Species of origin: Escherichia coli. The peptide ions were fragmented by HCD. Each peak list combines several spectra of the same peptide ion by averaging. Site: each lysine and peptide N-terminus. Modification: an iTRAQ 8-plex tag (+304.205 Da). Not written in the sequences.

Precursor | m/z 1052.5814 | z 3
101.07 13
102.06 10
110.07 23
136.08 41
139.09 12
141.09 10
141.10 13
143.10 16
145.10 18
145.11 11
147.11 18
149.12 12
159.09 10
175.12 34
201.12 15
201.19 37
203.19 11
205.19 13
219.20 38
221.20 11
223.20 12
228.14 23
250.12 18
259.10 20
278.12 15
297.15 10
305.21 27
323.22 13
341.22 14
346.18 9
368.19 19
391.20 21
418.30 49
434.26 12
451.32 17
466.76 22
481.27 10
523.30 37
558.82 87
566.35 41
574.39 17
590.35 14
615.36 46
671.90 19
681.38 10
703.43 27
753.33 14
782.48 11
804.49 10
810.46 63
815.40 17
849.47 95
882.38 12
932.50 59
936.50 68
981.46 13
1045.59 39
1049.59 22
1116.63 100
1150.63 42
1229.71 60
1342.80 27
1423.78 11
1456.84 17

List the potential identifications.
LGVENDIALLNYLSSVTLSPADKD
Confidence in the match: 99%

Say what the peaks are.
b(8): 1116.63
y(5): 849.47
y(6): 936.50
b(9): 1229.71
b(6): 932.50
b(1): 418.30
y(8): 1150.63
y(2): 566.35
imm(Y): 136.08
b(7): 1045.59
intact tag: 305.21
b(4): 703.43
b(10): 1342.80
int LN: 228.14
y(7): 1049.59
int LNY: 391.20
int NY-CO: 250.12
b(11): 1456.84
b(3): 574.39
int LS: 201.12
int NY: 278.12
int LLN: 341.22
y(11): 1423.78
y(3): 681.38
imm(E): 102.06

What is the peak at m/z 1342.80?
m/z 1342.80 = b(10); the first 10 residues (LGVENDIALL), charge 1+.

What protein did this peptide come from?
Transcriptional regulatory protein RcsB (rcsB, P0DMC7), residues 193 to 216.

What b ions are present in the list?
b1, b3, b4, b6, b7, b8, b9, b10 and b11.